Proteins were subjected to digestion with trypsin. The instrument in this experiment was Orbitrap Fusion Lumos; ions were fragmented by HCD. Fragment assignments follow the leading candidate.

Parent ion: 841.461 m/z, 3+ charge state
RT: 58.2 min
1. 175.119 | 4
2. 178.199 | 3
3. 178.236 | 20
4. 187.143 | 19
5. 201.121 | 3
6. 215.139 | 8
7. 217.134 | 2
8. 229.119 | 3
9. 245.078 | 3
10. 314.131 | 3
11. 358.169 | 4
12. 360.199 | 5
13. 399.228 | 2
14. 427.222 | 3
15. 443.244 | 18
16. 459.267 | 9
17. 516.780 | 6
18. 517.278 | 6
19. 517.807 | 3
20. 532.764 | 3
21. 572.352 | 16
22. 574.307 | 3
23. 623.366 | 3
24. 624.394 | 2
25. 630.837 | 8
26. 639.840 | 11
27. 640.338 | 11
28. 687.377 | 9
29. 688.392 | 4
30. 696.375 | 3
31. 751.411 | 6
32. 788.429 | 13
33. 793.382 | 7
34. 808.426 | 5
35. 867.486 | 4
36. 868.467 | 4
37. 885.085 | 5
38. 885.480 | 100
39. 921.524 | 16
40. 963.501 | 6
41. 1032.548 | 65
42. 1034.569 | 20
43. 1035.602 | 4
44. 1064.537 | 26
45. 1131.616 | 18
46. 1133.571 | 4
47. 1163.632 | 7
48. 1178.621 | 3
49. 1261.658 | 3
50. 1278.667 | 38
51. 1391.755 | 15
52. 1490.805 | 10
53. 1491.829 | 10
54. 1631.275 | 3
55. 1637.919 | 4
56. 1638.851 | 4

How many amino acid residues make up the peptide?
The peptide has 23 residues.

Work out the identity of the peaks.
ion	m/z
y(1)+ +R	175.119
y(3)+ +GQ	360.199
y(4)+ +V	459.267
y(5)+ +I	572.352
y(6)+ +D	687.377
y(7)+ +T	788.429
y(8)+ +P	885.480
y(8)++	443.244
y(9)+ +F	1032.548
y(9)++	516.780
y(10)+ +V	1131.616
b(2)+ +TL	215.139
b(7)+	751.411
b(8)+ +G	808.426
b(9)+ +L	921.524
b(10)++ +L	517.807
b(11)+ +E	1163.632
b(12)+ +D	1278.667
b(12)++	639.840
b(13)+ +L	1391.755
b(13)++	696.375
b(14)+ +V	1490.805
b(12)-NH3+	1261.658
b(12)-H2O++	630.837
a(2)+	187.143
internal DL	229.119
internal ED	245.078
internal PTDI	427.222
y(9)++ isotope	517.278
b(12)++ isotope	640.338

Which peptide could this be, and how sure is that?
TLTAVHQGLLEDLVFPTDIVGQR
ID confidence: high, 99%
Other candidates: none

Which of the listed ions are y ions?
y1, y3, y4, y5, y6, y7, y8, y9 and y10.

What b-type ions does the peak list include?
b2, b7, b8, b9, b10, b11, b12, b13 and b14.

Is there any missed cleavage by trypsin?
No missed sites.

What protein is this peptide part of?
Uncharacterized protein (I4F81_004305, A0ACC3BVF8, Pyropia yezoensis), residues 121 to 143.